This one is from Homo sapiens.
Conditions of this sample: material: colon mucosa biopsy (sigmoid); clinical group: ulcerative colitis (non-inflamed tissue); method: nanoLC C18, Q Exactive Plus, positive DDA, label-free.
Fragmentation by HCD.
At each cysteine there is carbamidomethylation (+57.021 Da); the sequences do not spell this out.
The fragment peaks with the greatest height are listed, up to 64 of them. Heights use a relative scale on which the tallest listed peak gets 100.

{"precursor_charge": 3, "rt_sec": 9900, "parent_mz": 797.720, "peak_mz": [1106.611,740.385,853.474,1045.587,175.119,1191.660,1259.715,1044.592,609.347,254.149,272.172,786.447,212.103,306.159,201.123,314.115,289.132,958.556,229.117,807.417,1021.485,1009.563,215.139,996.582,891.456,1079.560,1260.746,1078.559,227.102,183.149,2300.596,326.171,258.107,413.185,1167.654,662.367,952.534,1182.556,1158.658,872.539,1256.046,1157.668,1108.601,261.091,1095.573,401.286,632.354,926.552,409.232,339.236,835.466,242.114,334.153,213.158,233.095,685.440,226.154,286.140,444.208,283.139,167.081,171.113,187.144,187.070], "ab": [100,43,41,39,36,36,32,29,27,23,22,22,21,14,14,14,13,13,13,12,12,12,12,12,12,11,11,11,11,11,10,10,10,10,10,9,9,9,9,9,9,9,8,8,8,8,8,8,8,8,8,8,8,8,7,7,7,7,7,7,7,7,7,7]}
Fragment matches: 175.119 is y1 +R | 272.172 is y2 +P | 409.232 is y3 +H | 609.347 is y5 +SL | 740.385 is y6 +M | 853.474 is y7 +I | 952.534 is y8 +V | 1009.563 is y9 +G | 1106.611 is y10 +P | 835.466 is y7-H2O | 254.149 is internal PGV | 326.171 is internal PEV
Proposed peptides:
1) SDGPNPEVESCLPGVIMSLHPR [90%]
Modifications: only the fixed ones; Calculated mass: 2390.1359 Da; Matched intensity: 36%; Bonds covered: 9 of 21; Protein: Ubiquitin carboxyl-terminal hydrolase 9X (USP9X, Q93008); Protein's organism: Homo sapiens; Measured neutral mass: 2390.138 Da